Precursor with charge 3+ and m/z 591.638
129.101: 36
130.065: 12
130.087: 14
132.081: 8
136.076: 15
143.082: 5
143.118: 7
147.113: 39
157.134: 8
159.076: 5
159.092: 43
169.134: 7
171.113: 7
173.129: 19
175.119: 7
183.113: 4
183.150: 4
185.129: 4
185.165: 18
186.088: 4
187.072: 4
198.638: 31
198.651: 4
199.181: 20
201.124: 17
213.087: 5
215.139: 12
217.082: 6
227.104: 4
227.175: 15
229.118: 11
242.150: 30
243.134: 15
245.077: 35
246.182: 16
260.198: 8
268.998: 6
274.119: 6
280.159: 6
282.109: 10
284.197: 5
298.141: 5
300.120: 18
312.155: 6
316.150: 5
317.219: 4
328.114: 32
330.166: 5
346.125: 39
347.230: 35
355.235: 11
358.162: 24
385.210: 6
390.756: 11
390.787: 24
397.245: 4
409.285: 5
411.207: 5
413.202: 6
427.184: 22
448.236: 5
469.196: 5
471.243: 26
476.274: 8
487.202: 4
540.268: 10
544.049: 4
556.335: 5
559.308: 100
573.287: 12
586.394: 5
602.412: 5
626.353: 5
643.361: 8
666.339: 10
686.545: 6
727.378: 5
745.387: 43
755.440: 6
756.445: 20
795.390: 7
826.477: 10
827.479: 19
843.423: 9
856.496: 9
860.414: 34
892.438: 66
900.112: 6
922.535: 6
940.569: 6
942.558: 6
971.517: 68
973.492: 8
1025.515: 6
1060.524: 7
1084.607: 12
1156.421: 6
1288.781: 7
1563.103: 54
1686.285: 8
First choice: LLEDLESLDWPDSIK
Confidence in the match: very high
Also possible: none
PTMs: none
Molecular formula: C80H125N17O28
Monoisotopic mass: 1771.8880 Da
Explained intensity: 36%
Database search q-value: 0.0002
Residues the ladder does not order: E3-D4, L5-E6, P11-D12
Marked peaks: y1 +K at 147.113 | y2 +I at 260.198 | y3 +S at 347.230 | y5 +PD at 559.308 | y5++ at 280.159 | y6 +W at 745.387 | y7 +D at 860.414 | y8 +L at 973.492 | y9 +S at 1060.524 | b2 +LL at 227.175 | b4 +ED at 471.243 | y1-H2O at 129.101 | y1-NH3 at 130.087 | y6-H2O at 727.378 | a2 at 199.181 | PDS-H2O internal at 282.109 | SLD-H2O internal at 298.141 | PDS internal at 300.120 | LES-H2O internal at 312.155 | SLD internal at 316.150 | LES internal at 330.166 | LED internal at 358.162 | PDSI internal at 413.202 | EDLE internal at 487.202 | imm. W at 159.092

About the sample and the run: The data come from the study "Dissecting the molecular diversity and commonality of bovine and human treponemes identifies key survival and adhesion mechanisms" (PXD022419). Sample details: organism: Treponema phagedenis; material: cell pellet. The sample was digested using trypsin. Acquisition was done on Q Exactive.